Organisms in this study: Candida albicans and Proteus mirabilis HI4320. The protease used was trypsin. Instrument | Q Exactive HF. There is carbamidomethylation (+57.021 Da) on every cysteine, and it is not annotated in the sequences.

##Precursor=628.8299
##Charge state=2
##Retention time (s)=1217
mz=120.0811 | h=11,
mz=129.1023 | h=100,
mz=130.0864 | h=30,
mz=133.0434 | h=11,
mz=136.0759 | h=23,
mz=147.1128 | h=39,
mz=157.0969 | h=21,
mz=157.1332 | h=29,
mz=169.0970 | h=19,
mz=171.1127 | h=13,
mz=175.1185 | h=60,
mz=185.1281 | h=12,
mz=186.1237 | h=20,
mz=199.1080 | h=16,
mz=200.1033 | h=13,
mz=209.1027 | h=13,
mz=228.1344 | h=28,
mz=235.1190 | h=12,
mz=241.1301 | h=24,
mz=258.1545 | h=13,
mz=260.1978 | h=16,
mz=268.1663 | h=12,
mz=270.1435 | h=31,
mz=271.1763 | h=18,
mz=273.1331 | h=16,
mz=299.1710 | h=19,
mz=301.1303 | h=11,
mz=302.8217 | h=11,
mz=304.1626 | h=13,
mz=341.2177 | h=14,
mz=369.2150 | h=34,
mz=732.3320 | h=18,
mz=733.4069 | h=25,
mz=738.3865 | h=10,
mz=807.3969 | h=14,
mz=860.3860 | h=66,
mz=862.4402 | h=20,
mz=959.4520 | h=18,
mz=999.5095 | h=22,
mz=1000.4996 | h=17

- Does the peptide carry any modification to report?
  No, nothing to report.

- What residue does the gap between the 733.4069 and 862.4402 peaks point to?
  Here the gap is 129.0333, a match for glutamate (E) with its residue mass of 129.0426.

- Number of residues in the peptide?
  Number of residues: 10.

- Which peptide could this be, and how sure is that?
  TRHETLCLAR
Probability correct: 0.99

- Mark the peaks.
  {"y1": 175.12, "y6": 733.41, "y7": 862.44, "y8": 999.51, "b2": 258.15, "b6": 738.39, "b2-NH3": 241.13, "immonium C(cam)": 133.04}
Probable second peptide in the scan: VGAAVGAGAGNEER, 2+, precursor 629.31. Ions: b2 157.10, b3 228.13, b4 299.17, y2 304.16, y9 860.39, y10 959.45